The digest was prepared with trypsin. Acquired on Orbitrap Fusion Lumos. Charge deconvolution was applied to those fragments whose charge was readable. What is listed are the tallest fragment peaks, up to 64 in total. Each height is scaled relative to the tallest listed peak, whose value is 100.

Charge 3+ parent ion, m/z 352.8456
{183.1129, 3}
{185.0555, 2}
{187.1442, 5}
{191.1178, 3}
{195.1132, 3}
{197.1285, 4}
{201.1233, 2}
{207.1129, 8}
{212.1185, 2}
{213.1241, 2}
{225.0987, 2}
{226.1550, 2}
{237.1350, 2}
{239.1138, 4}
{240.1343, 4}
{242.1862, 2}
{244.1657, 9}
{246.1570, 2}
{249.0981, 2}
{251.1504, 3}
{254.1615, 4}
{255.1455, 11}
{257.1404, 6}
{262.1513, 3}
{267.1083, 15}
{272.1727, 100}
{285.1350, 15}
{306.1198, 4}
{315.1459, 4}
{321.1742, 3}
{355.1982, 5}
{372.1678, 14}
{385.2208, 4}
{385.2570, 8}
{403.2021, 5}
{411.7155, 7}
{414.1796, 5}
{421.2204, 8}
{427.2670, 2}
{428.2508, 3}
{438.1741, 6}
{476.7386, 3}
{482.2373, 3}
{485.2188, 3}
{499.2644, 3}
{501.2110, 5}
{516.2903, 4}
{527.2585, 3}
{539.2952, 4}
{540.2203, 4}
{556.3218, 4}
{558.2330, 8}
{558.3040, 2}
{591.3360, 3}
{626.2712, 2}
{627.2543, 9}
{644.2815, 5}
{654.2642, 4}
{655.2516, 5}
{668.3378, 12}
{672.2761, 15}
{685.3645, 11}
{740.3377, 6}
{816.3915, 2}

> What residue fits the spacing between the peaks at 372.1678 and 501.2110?
Observed 129.0432, residue mass 129.0426, matched to glutamate (E).

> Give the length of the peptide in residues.
It has 9 residues.

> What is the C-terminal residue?
It is arginine (R).

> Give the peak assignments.
272.1727 -> y2; 385.2570 -> y3; 556.3218 -> y5; 685.3645 -> y6; 411.7155 -> y7(2+); 372.1678 -> b3; 501.2110 -> b4; 558.2330 -> b5; 672.2761 -> b6; 254.1615 -> y2-H2O; 255.1455 -> y2-NH3; 539.2952 -> y5-NH3; 668.3378 -> y6-NH3; 403.2021 -> y7-NH3(2+); 476.7386 -> y8-NH3(2+); 540.2203 -> b5-H2O; 654.2642 -> b6-H2O; 655.2516 -> b6-NH3; 207.1129 -> a2; 644.2815 -> a6; 239.1138 -> int(HE-CO); 249.0981 -> int(HE-H2O); 257.1404 -> int(FH-CO); 267.1083 -> int(HE); 285.1350 -> int(FH); 414.1796 -> int(FHE); 438.1741 -> int(HEGN)

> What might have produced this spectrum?
- SFHEGNLPR: 0.99

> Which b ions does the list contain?
b3, b4, b5 and b6.